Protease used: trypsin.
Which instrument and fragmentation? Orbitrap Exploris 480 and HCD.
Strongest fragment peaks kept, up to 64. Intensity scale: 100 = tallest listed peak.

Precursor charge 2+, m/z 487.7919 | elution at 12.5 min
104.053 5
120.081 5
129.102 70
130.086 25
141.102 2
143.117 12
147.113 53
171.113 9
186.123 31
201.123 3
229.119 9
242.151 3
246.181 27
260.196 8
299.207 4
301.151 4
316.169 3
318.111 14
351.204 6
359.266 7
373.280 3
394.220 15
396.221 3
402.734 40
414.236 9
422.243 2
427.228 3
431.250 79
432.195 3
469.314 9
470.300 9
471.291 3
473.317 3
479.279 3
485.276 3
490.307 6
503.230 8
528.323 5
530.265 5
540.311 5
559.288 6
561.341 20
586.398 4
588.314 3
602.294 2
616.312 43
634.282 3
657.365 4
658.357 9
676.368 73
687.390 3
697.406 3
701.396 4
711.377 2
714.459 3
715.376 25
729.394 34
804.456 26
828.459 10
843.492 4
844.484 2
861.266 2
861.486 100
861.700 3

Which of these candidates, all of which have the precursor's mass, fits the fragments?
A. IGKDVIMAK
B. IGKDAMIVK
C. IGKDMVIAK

The peptide is IGKDAMIVK (B). Counting the matched b and y ions gives 11 for A, 17 for B and 11 for C.

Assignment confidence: high, 99%
Fragment assignments:
immonium M 104.053
y1-18 129.102
y1-17 130.086
a2 143.117
y1 147.113
b2 171.113
int. GK 186.123
y2 246.181
b3 299.207
int. GKD 301.151
int. AMI 316.169
int. DAM 318.111
y3 359.266
y7-17^2 394.220
b4-18 396.221
y7^2 402.734
b4 414.236
y8-18^2 422.243
y8^2 431.250
p-17^2 479.279
b5 485.276
y4 490.307
y5 561.341
a6 588.314
b6 616.312
y6-18 658.357
y6 676.368
a7 701.396
b7-18 711.377
b7 729.394
y7 804.456
b8 828.459
y8 861.486